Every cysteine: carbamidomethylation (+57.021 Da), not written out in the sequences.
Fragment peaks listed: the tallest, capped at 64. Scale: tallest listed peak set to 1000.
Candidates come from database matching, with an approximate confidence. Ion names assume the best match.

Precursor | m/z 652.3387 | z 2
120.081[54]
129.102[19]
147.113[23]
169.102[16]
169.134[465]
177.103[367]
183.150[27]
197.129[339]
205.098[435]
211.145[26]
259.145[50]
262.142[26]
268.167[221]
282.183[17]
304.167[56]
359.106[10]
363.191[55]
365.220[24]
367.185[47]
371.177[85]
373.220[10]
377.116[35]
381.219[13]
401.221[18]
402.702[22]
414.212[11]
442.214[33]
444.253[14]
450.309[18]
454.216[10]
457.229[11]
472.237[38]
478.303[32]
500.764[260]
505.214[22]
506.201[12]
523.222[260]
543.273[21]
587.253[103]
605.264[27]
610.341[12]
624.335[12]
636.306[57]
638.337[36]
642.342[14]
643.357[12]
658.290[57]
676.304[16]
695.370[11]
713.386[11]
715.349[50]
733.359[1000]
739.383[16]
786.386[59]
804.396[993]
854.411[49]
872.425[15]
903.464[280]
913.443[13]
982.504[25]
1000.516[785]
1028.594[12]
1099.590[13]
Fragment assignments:
m/z 147.113: y1
m/z 262.142: y2
m/z 363.191: y3
m/z 523.222: y4
m/z 636.306: y5
m/z 733.359: y6
m/z 367.185: y6++
m/z 804.396: y7
m/z 402.702: y7++
m/z 903.464: y8
m/z 1000.516: y9
m/z 500.764: y9++
m/z 1099.590: y10
m/z 205.098: b2
m/z 304.167: b3
m/z 401.221: b4
m/z 129.102: y1-H2O
m/z 505.214: y4-H2O
m/z 715.349: y6-H2O
m/z 786.386: y7-H2O
m/z 982.504: y9-H2O
m/z 177.103: a2
m/z 169.134: internal-VP-CO
m/z 183.150: internal-PI-CO
m/z 197.129: internal-VP
m/z 211.145: internal-PI
m/z 268.167: internal-PVA
m/z 282.183: internal-API
m/z 359.106: internal-CTD-H2O
m/z 365.220: internal-PVAP
m/z 371.177: internal-PIC
m/z 377.116: internal-CTD
m/z 442.214: internal-APIC
m/z 478.303: internal-PVAPI
m/z 587.253: internal-PICTD
m/z 638.337: internal-PVAPIC
m/z 120.081: Imm-F
Best candidate: GFVPVAPICTDK
P(correct): 99%
Modified residues: only the fixed ones
Molecular formula: C59H94N14O17S
Theoretical neutral mass: 1302.6642 Da
Protein match: Putative protein-lysine deacylase ABHD14B (Abhd14b, Q8VCR7)
Taxon: Mus musculus
Observed mass: 1302.663 Da

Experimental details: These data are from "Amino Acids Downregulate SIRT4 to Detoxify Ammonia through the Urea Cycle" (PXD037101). The origin of the sample is Mus musculus. Sample conditions: material: liver; extract: carbamyl-lysine peptide immunoenrichment. The protein sample was treated with trypsin for digestion. The instrument in this experiment was Orbitrap Fusion Lumos; ions were fragmented by HCD.